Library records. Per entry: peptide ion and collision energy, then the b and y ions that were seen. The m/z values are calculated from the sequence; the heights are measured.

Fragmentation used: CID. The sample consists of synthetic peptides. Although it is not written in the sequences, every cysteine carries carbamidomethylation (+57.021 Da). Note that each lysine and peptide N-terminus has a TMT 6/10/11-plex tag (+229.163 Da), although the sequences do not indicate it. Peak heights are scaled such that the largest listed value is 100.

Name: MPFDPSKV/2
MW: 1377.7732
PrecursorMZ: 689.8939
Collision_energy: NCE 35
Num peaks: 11
361.211 22 b1
475.344 2 y2
509.792 2 y7(2+)
562.376 1 y3
605.332 5 b3
631.354 12 b7(2+)
659.429 100 y4
720.359 82 b4
774.456 3 y5
921.524 1 y6
1018.577 36 y7

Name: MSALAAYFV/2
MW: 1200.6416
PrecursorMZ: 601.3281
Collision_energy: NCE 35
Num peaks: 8
265.155 36 y2
428.218 15 y3
499.255 5 y4
570.292 8 y5
632.364 5 b4
703.401 10 b5
774.438 56 b6
937.501 100 b7

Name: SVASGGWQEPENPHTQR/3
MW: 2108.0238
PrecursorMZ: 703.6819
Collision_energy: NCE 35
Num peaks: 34
271.146 6 y4(2+)
303.178 6 y2
317.202 2 b1
319.672 10 y5(2+)
376.694 7 y6(2+)
404.225 19 y3
416.271 5 b2
441.215 2 y7(2+)
487.308 15 b3
489.741 92 y8(2+)
541.284 5 y4
554.263 6 y9(2+)
574.340 11 b4
618.292 8 y10(2+)
631.361 13 b5
638.337 44 y5
688.383 59 b6
739.842 2 y12(2+)
752.380 15 y6
768.353 1 y13(2+)
811.869 1 y14(2+)
847.388 3 y15(2+)
853.410 23 b14(2+)
874.462 43 b7
881.422 7 y7
903.934 14 b15(2+)
967.963 12 b16(2+)
978.475 100 y8
1002.521 16 b8
1107.518 19 y9
1131.563 51 b9
1235.576 2 y10
1357.659 4 b11
1471.702 6 b12

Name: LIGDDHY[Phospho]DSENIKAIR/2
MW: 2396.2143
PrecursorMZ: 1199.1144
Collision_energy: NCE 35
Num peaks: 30
343.254 3 b1
359.240 1 y3
456.338 11 b2
513.360 4 b3
580.353 1 y8(2+)
628.387 50 b4
716.498 6 y4
743.414 64 b5
827.911 7 y11(2+)
829.582 5 y5
880.473 6 b6
885.425 7 y12(2+)
942.938 1 y13(2+)
943.625 23 y6
971.449 5 y14(2+)
1027.991 8 y15(2+)
1055.517 7 b14(2+)
1072.668 19 y7
1112.059 15 b15(2+)
1123.502 10 b7
1159.700 100 y8
1238.529 28 b8
1274.727 7 y9
1454.604 6 b10
1517.756 2 y10
1568.647 2 b11
1654.815 44 y11
1681.731 1 b12
1769.842 28 y12
1941.891 7 y14

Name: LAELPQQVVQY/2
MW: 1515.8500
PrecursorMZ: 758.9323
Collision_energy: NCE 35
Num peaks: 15
310.140 21 y2
343.254 100 b1
409.208 20 y3
414.291 2 b2
508.277 5 y4
543.334 14 b3
636.335 5 y5
656.418 48 b4
861.446 36 y7
881.529 9 b6
974.531 11 y8
1009.588 17 b7
1108.656 56 b8
1174.610 3 y10
1207.725 88 b9

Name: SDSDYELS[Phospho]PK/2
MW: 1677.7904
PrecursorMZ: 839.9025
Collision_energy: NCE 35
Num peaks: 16
317.202 2 b1
376.276 13 y1
432.229 14 b2
473.328 100 y2
580.776 2 y7(2+)
634.288 30 b4
640.327 5 y3
681.805 1 y9(2+)
753.411 7 y4
797.352 6 b5
926.394 13 b6
1039.478 8 b7
1045.517 9 y6
1160.544 1 y7
1206.476 2 b8
1247.576 4 y8

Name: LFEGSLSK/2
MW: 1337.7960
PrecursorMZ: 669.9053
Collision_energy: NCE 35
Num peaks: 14
343.254 54 b1
376.276 24 y1
463.308 44 y2
490.323 33 b2
576.392 17 y3
619.365 83 b3
663.424 11 y4
676.387 5 b4
720.445 100 y5
763.419 17 b5
849.488 48 y6
876.503 21 b6
963.535 15 b7
996.556 93 y7

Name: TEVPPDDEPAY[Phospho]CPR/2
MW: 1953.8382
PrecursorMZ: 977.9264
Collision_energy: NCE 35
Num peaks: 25
331.218 10 b1
432.202 17 y3
460.260 78 b2
486.686 2 y7(2+)
559.329 100 b3
650.239 2 y10(2+)
656.382 4 b4
675.232 5 y4
698.766 5 y11(2+)
746.269 3 y5
748.300 3 y12(2+)
753.434 1 b5
812.821 2 y13(2+)
843.322 41 y6
868.461 44 b6
983.488 13 b7
1087.391 44 y8
1112.531 18 b8
1202.418 17 y9
1280.621 4 b10
1299.471 32 y10
1396.524 71 y11
1495.592 7 y12
1523.650 4 b11
1683.681 2 b12

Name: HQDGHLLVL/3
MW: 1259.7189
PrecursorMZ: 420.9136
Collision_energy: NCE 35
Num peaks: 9
132.102 6 y1
231.170 17 y2
344.254 40 y3
367.229 4 b1
402.701 9 b5(2+)
447.756 2 y8(2+)
459.243 23 b6(2+)
515.785 100 b7(2+)
565.319 84 b8(2+)

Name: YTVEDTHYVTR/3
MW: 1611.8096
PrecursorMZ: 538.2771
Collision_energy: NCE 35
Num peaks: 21
175.119 9 y1
276.167 7 y2
338.182 35 y5(2+)
375.235 33 y3
388.706 90 y6(2+)
393.234 2 b1
446.220 22 y7(2+)
494.281 16 b2
510.741 4 y8(2+)
593.350 16 b3
610.799 4 y10(2+)
619.798 17 b8(2+)
669.332 9 b9(2+)
675.357 22 y5
719.856 4 b10(2+)
722.392 23 b4
776.405 4 y6
837.419 100 b5
891.432 6 y7
938.467 31 b6
1020.474 2 y8

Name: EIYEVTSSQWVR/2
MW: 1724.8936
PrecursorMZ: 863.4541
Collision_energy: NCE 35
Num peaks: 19
359.213 50 b1
432.222 2 y7(2+)
460.267 4 y3
472.297 36 b2
588.325 5 y4
635.360 34 b3
675.357 9 y5
762.389 20 y6
764.403 100 b4
962.505 53 y8
964.519 22 b6
1051.551 7 b7
1091.548 39 y9
1138.583 4 b8
1254.611 67 y10
1266.641 17 b9
1367.695 44 y11
1452.721 7 b10
1551.789 10 b11

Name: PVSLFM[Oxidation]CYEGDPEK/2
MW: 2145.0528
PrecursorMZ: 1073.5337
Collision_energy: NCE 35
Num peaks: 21
376.276 13 y1
426.291 4 b2
505.318 2 y2
513.323 5 b3
602.371 100 y3
626.407 6 b4
717.398 1 y4
773.476 8 b5
774.419 9 y5
903.462 3 y6
920.511 3 b6
1226.556 3 y8
1243.605 2 b8
1372.648 6 b9
1373.591 5 y9
1429.669 1 b10
1520.660 3 y10
1544.696 51 b11
1633.744 1 y11
1720.776 2 y12
1770.792 2 b13